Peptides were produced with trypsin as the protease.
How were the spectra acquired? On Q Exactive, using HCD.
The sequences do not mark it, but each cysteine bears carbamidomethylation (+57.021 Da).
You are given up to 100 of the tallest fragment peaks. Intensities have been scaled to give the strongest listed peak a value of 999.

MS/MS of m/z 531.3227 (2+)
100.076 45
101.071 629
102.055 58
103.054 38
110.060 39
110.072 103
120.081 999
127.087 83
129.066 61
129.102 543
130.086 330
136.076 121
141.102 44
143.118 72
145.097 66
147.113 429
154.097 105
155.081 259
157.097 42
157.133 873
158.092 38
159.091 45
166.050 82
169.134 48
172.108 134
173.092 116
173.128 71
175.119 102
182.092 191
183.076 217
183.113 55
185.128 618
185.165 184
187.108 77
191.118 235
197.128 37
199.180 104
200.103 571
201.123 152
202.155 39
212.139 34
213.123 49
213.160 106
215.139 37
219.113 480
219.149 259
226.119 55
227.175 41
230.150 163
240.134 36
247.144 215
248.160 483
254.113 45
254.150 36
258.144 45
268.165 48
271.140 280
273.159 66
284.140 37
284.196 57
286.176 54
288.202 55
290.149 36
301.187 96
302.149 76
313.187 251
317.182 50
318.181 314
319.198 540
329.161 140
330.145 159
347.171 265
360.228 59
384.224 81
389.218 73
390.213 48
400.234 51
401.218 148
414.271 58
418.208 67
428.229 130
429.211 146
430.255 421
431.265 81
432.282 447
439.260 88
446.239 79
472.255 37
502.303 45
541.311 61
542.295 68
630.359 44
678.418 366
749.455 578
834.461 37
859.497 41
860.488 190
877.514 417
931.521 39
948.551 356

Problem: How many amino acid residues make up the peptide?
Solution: Length: 10 residues.

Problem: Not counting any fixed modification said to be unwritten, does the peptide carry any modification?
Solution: No modification to report.

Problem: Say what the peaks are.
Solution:
* 147.113 = y1
* 248.160 = y2
* 319.198 = y3
* 432.282 = y4
* 678.418 = y6
* 749.455 = y7
* 877.514 = y8
* 439.260 = y8++
* 948.551 = y9
* 185.128 = b2
* 313.187 = b3
* 384.224 = b4
* 630.359 = b6
* 129.102 = y1-H2O
* 130.086 = y1-NH3
* 230.150 = y2-H2O
* 301.187 = y3-H2O
* 414.271 = y4-H2O
* 859.497 = y8-H2O
* 860.488 = y8-NH3
* 430.255 = y8-H2O++
* 931.521 = y9-NH3
* 157.133 = a2
* 145.097 = AT-CO internal
* 155.081 = AT-H2O internal
* 172.108 = AQ-CO internal
* 173.092 = AT internal
* 185.165 = VI-CO internal
* 191.118 = AF-CO internal
* 200.103 = AQ internal
* 213.160 = VI internal
* 219.113 = AF internal
* 219.149 = FV-CO internal
* 247.144 = FV internal
* 268.165 = IAT-H2O internal
* 271.140 = AQA internal
* 284.196 = VIA internal
* 286.176 = IAT internal
* 318.181 = AFV internal
* 347.171 = QAF internal
* 360.228 = FVI internal
* 418.208 = AQAF internal
* 431.265 = AFVI internal
* 446.239 = QAFV internal
* 101.071 = Q immonium
* 120.081 = F immonium

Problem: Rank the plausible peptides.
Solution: IAQAFVIATK, probability 99%

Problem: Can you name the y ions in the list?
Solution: y1, y2, y3, y4, y6, y7, y8 and y9.

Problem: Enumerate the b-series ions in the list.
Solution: b2, b3, b4 and b6.

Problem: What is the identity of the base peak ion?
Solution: The peak at m/z 120.081 is assigned to F immonium, which represents the immonium ion of phenylalanine.

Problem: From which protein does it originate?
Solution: Large ribosomal subunit protein eL6 (Bma-rpl-6, A0A0H5SB29), residues 146 to 155.